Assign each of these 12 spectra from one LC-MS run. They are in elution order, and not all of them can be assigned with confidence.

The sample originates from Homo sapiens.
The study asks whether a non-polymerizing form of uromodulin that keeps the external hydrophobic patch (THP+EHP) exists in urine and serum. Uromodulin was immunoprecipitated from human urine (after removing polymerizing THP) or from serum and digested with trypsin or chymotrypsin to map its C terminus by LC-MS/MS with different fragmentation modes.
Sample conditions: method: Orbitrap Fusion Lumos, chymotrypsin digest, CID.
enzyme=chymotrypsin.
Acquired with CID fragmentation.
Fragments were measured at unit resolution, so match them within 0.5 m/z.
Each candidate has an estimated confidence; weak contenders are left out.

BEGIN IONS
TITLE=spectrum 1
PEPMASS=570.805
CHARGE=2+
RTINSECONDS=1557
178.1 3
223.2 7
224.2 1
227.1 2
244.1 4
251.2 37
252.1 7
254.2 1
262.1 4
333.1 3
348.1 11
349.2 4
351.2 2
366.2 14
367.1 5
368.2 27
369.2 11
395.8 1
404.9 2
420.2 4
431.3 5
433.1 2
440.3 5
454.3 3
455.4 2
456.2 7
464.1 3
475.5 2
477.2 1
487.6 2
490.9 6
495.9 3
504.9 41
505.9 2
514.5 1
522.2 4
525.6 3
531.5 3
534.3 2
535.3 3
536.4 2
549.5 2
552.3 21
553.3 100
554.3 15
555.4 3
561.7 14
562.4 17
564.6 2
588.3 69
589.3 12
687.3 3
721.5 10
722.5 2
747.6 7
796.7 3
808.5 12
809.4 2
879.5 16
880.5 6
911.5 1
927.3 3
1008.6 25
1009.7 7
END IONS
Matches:
1. RPSLVPASAEN: 98%
Elemental formula: C48H81N15O17
Explained intensity: 59%
Bonds covered: 7 of 10
Species: Homo sapiens
Marked peaks: y2 at 262.1 | y3 at 333.1 | y4 at 420.2 | y6 at 588.3 | y7 at 687.3 | b2 at 254.2 | b4 at 454.3 | b5 at 553.3 | b7 at 721.5 | b8 at 808.5 | b9 at 879.5 | b10 at 1008.6 | b10²⁺ at 504.9 | y2-H2O at 244.1 | b5-H2O at 535.3 | prec-H2O²⁺ at 561.7 | b5 M+1 at 554.3 | y6 M+1 at 589.3 | b7 M+1 at 722.5 | b8 M+1 at 809.4 | b9 M+1 at 880.5 | b10 M+1 at 1009.7

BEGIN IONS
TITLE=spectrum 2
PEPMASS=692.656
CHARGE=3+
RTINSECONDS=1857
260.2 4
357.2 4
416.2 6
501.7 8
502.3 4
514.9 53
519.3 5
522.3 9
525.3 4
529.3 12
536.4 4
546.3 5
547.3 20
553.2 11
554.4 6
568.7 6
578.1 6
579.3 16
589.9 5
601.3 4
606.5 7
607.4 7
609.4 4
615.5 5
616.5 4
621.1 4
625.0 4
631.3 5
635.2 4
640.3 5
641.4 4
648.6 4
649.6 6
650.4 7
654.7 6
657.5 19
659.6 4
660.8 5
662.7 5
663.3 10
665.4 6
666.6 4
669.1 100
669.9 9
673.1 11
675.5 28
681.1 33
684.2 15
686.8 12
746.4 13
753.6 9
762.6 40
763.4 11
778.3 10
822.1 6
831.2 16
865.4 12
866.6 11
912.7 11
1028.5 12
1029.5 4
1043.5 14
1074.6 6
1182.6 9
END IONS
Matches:
1. NTEAHPLPVN[+0.9840]HSDSSGRAW: 95%
Elemental formula: C88H130N28O31
Explained intensity: 25%
Bonds covered: 7 of 18
Species: Homo sapiens
Marked peaks: y6 at 663.3 | y7 at 778.3 | y8 at 865.4 | y9²⁺ at 501.7 | y12²⁺ at 657.5 | y14²⁺ at 762.6 | y15²⁺ at 831.2 | b4 at 416.2 | b5 at 553.2 | b10 at 1074.6 | b11²⁺ at 606.5 | y14-H2O²⁺ at 753.6 | b7-NH3 at 746.4 | a5 at 525.3 | prec-H2O³⁺ at 686.8

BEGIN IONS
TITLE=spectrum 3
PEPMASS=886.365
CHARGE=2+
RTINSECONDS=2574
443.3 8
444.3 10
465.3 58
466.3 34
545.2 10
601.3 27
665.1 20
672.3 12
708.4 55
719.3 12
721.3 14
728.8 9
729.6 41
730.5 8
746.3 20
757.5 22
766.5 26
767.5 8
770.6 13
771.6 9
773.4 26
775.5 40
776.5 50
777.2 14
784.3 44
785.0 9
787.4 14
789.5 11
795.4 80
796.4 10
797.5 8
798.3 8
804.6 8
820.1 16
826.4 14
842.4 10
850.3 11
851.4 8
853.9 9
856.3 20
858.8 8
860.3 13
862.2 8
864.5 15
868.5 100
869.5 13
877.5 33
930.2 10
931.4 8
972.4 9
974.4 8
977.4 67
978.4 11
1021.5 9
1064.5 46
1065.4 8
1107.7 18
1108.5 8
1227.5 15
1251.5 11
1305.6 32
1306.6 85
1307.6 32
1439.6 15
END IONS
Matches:
1. KC[+57.0215]QGAYSPEDN[+0.9840]STQW: 98%
Elemental formula: C74H106N20O29S
Explained intensity: 30%
Bonds covered: 7 of 14
Marked peaks: y8 at 977.4 | y9 at 1064.5 | y10 at 1227.5 | b5 at 545.2 | b6 at 708.4 | b7 at 795.4 | b9 at 1021.5 | b11 at 1251.5 | b13 at 1439.6 | b14²⁺ at 784.3 | y7-H2O at 862.2 | prec-H2O²⁺ at 877.5 | b7 M+1 at 796.4 | y8 M+1 at 978.4 | y9 M+1 at 1065.4

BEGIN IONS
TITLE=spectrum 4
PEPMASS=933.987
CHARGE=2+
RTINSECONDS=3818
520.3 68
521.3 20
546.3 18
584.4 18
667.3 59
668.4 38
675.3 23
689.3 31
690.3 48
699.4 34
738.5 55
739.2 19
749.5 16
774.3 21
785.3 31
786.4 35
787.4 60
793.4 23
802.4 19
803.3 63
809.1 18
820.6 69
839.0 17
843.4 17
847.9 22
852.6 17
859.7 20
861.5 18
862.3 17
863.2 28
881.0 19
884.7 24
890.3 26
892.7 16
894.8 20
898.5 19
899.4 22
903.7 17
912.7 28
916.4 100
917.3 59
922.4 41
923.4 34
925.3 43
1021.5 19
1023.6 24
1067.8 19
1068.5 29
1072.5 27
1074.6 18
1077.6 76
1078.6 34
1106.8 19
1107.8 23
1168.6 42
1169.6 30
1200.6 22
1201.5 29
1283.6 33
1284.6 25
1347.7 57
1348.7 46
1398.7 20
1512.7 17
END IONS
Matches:
1. VKKLDDFVETGDIRTM: 99%
Elemental formula: C81H135N21O27S
Explained intensity: 34%
Bonds covered: 11 of 15
Species: Homo sapiens
Marked peaks: y4 at 520.3 | y7 at 793.4 | y8 at 922.4 | y9 at 1021.5 | y10 at 1168.6 | y11 at 1283.6 | y12 at 1398.7 | y14²⁺ at 820.6 | y15²⁺ at 884.7 | b5 at 584.4 | b6 at 699.4 | b9 at 1074.6 | b12 at 1347.7 | b14²⁺ at 809.1 | b15²⁺ at 859.7 | y6-NH3 at 675.3 | prec-H2O²⁺ at 925.3 | y4 M+1 at 521.3 | y10 M+1 at 1169.6 | y11 M+1 at 1284.6 | b12 M+1 at 1348.7

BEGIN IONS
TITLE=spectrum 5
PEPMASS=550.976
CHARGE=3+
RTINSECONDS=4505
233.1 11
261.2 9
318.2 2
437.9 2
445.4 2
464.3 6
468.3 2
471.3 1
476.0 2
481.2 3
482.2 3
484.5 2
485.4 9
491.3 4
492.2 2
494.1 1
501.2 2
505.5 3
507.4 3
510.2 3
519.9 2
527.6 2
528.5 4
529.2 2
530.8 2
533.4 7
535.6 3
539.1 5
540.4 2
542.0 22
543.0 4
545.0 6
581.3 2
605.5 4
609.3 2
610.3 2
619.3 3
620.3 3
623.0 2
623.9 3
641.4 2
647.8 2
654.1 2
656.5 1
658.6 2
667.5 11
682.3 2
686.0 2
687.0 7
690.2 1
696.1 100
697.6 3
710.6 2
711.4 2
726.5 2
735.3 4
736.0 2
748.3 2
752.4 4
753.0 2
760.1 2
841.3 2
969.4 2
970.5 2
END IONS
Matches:
1. FLGPIIKAETGDKVY: 99%
Elemental formula: C78H123N17O22
Explained intensity: 46%
Bonds covered: 4 of 14
Species: Homo sapiens
Marked peaks: y12²⁺ at 667.5 | y13²⁺ at 696.1 | b2 at 261.2 | b3 at 318.2 | b9²⁺ at 485.4 | b13²⁺ at 686.0 | a2 at 233.1

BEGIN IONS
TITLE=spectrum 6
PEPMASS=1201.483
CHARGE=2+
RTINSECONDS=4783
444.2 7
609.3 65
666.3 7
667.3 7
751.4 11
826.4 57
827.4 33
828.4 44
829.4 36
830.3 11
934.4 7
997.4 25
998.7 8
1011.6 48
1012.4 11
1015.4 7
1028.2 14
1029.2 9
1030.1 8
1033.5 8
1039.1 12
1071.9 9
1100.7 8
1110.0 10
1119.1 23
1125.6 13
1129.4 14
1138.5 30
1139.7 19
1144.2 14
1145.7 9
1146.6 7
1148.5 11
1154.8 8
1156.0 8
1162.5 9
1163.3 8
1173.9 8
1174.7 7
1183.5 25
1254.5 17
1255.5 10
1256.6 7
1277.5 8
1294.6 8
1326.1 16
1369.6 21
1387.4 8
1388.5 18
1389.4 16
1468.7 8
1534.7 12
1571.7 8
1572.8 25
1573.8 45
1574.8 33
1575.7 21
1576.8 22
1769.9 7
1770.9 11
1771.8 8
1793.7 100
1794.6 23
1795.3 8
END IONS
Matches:
1. SGN[+0.9840]GIQC[+57.0215]TDVDEC[+57.0215]KEVPDAC[+57.0215]F: 80%
Marked peaks: y5 at 609.3 | y9 at 1125.6 | y10 at 1254.5 | y11 at 1369.6 | y12 at 1468.7 | y18²⁺ at 1071.9 | y19²⁺ at 1129.4 | b9 at 934.4 | b10 at 1033.5 | b11 at 1148.5 | b12 at 1277.5 | b16 at 1793.7 | b19²⁺ at 1039.1 | b20²⁺ at 1119.1 | b10-H2O at 1015.4 | y10 M+1 at 1255.5 | b16 M+1 at 1794.6

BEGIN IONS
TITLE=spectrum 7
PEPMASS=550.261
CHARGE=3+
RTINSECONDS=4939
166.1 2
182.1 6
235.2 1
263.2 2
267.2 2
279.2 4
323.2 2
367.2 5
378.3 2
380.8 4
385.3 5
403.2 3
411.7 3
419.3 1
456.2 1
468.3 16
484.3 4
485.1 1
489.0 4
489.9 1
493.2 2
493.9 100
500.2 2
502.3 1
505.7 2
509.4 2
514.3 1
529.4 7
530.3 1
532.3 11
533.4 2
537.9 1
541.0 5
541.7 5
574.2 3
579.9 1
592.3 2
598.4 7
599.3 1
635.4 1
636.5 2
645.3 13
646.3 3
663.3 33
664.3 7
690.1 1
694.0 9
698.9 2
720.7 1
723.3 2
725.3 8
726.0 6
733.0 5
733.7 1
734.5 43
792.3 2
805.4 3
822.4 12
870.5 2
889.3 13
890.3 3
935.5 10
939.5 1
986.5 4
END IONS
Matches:
1. VYN[+0.9840]LTAPPEC[+57.0215]HLAY: 85%
2. VYN[+0.9840]LTAPPC[+57.0215]EHLAY: 15%
These differ by one swap of neighbours.
Elemental formula: C75H109N17O23S
Explained intensity: 55%
Bonds covered: 4 of 13
Species: Homo sapiens
Marked peaks for the leading candidate: y1 at 182.1 | y7 at 889.3 | y9²⁺ at 529.4 | y12²⁺ at 694.0 | b7²⁺ at 380.8 | b13²⁺ at 734.5 | y8²⁺ or b9²⁺ at 493.9 | b6-H2O or y5-H2O at 645.3 | y5 or b6 at 663.3 | y7 M+1 at 890.3

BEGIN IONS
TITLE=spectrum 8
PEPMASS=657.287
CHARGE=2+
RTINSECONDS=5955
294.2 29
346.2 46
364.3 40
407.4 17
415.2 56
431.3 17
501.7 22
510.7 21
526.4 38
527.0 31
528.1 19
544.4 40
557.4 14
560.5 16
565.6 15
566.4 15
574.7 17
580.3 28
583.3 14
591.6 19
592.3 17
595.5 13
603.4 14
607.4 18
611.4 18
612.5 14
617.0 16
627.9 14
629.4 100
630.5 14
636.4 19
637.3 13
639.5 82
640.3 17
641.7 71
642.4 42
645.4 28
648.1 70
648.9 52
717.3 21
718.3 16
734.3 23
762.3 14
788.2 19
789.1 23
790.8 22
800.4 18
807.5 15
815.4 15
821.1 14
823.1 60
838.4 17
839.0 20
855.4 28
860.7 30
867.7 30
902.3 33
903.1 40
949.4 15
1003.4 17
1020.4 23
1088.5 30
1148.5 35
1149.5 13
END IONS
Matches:
1. NLFDDENTAQF: 65%
Marked peaks: y2 at 294.2 | y5 at 580.3 | b6 at 734.3 | b8 at 949.4 | b9 at 1020.4 | b10 at 1148.5 | b6-NH3 at 717.3 | b9-NH3 at 1003.4 | prec-H2O²⁺ at 648.1 | b10 M+1 at 1149.5

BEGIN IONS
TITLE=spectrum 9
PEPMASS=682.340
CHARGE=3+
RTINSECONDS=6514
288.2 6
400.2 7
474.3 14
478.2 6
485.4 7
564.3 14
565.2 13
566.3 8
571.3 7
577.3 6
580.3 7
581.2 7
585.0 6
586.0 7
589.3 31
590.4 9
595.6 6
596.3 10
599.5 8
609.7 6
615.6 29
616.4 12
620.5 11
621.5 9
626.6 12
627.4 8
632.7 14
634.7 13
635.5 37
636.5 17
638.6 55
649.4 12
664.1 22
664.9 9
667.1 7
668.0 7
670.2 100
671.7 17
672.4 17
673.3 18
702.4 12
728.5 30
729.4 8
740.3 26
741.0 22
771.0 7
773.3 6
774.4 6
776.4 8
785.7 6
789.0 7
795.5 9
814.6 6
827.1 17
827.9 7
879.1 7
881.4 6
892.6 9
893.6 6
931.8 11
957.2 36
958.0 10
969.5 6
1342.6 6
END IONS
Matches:
1. LQGTPVAQMTEDAIDGERL at M+1: 99%
Elemental formula: C85H142N24O32S
Explained intensity: 25%
Bonds covered: 9 of 18
Species: Bos taurus
Marked peaks: y2 at 288.2 | y4 at 474.3 | y5 at 589.3 | y6 at 702.4 | y7 at 773.3 | y14²⁺ at 774.4 | b6 at 596.3 | b8 at 795.5 | b13 at 1342.6 | b13²⁺ at 671.7 | b14²⁺ at 728.5 | b17²⁺ at 879.1 | b18²⁺ at 957.2 | y5-H2O at 571.3 | b7-H2O at 649.4 | y5 M+1 at 590.4

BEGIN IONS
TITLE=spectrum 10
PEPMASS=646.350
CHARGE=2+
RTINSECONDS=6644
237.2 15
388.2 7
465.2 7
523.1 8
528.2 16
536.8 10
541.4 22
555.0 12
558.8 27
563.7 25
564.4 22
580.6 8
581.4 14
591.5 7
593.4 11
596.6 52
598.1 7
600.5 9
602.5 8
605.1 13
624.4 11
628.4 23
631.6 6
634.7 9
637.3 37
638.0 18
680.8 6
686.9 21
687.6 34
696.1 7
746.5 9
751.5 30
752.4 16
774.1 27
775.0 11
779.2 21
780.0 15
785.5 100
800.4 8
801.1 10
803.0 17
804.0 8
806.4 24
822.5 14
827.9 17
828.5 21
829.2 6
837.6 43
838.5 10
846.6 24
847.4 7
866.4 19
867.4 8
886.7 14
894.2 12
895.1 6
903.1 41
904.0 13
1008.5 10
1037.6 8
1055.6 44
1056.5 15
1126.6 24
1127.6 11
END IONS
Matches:
1. VIASGIGTADGIAF: 90%
Elemental formula: C58H94N14O19
Explained intensity: 21%
Bonds covered: 6 of 13
Species: Homo sapiens
Marked peaks: y2 at 237.2 | y6 at 593.4 | y8 at 751.5 | y11 at 1008.5 | b6 at 541.4 | b7 at 598.1 | b12 at 1055.6 | b13 at 1126.6 | b12-H2O at 1037.6 | prec-H2O²⁺ at 637.3 | b12 M+1 at 1056.5 | b13 M+1 at 1127.6

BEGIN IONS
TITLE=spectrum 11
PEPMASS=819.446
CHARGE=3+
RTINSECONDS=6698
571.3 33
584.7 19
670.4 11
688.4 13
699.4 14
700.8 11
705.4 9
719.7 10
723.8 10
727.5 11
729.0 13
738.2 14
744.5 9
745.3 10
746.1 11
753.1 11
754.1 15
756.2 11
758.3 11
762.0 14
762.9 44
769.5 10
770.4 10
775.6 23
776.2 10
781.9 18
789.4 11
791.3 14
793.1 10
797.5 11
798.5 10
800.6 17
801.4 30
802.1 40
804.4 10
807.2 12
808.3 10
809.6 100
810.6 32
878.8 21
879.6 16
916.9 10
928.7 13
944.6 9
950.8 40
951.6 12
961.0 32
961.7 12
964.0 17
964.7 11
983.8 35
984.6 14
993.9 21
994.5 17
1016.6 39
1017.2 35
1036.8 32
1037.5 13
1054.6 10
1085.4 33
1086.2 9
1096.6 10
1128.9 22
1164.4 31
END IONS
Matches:
1. KASPSEVVFLDDIGANLKPARDL at M+1: 99%
Elemental formula: C109H179N29O35
Explained intensity: 18%
Bonds covered: 9 of 22
Species: Homo sapiens
Marked peaks: y5 at 571.3 | y10 at 1054.6 | y11²⁺ at 584.7 | y14²⁺ at 756.2 | y17²⁺ at 928.7 | y19²⁺ at 1036.8 | y20²⁺ at 1085.4 | y21²⁺ at 1128.9 | y22²⁺ at 1164.4 | y6 or b7 at 699.4

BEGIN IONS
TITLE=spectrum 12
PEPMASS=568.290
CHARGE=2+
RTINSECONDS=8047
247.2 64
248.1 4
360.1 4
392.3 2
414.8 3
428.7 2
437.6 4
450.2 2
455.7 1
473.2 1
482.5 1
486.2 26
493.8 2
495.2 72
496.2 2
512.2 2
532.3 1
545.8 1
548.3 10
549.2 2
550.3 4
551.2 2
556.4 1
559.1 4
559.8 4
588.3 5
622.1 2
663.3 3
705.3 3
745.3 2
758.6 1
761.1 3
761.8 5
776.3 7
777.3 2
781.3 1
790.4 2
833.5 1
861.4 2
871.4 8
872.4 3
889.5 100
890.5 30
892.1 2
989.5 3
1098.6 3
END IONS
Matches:
1. VFSDVDLIPM: 99%
Elemental formula: C52H82N10O16S
Explained intensity: 58%
Bonds covered: 4 of 9
Species: Homo sapiens
Marked peaks: y3 at 360.1 | y5 at 588.3 | y8 at 889.5 | b5 at 548.3 | b6 at 663.3 | b7 at 776.3 | a8 at 861.4 | y2 or b2 at 247.2 | b8-H2O or y8-H2O at 871.4 | b5 M+1 at 549.2 | b7 M+1 at 777.3 | y8 M+1 at 890.5